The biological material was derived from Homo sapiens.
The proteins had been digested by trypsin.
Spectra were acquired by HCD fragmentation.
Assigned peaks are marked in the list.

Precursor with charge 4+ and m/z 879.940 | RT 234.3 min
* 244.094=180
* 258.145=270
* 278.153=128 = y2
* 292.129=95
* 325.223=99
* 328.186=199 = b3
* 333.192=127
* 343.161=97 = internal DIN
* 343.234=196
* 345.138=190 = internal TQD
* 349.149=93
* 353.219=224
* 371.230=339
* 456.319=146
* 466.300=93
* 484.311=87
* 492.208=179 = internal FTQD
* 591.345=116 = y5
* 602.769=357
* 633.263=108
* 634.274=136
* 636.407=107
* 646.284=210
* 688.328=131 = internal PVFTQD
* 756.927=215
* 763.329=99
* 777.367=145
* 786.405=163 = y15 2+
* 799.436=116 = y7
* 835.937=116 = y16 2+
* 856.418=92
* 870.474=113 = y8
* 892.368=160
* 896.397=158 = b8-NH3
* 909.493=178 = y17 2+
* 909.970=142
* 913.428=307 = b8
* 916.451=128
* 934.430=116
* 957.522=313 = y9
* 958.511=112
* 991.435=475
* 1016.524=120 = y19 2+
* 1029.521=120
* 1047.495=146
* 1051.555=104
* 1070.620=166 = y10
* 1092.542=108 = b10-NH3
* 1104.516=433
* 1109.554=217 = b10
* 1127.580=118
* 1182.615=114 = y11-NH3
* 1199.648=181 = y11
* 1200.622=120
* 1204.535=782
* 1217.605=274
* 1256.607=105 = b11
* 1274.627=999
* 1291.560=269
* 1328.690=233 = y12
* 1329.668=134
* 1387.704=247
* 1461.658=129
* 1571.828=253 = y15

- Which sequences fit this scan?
  - VLDINDNEPVFTQDVFVGSVEELSAAHTLVMK 99%